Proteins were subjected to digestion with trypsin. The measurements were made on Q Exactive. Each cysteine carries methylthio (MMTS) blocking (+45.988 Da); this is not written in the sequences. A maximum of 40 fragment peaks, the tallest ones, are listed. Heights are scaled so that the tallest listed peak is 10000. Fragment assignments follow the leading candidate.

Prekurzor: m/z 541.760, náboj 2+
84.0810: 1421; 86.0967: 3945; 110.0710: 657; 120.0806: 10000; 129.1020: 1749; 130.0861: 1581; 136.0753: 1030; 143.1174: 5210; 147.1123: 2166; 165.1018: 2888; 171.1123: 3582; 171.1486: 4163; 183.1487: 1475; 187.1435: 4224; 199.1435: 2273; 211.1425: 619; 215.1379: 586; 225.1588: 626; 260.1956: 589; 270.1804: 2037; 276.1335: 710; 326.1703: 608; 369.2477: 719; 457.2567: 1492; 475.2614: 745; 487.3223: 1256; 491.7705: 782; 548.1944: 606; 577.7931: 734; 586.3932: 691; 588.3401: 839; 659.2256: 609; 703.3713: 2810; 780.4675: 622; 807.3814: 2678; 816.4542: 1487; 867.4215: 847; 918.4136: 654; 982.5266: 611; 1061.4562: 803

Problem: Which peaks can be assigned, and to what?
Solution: y1 147.11 | y2 260.20 | y4 487.32 | y7 807.38 | b2 276.13 | y1-H2O 129.10 | y1-NH3 130.09 | imm(K-NH3) 84.08 | imm(L/I) 86.10 | imm(F) 120.08

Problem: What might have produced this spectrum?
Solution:
1. FQGCNNLIK (prob. 99%)

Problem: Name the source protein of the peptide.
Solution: Actin-like protein ARP9 (ARP9, Q05123), residues 299 to 307.

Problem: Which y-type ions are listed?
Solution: y1, y2, y4 and y7.

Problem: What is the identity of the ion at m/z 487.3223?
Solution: m/z 487.3223 is labelled y4, which refers to the last 4 residues (NLIK), charge 1+.

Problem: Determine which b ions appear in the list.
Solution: b2.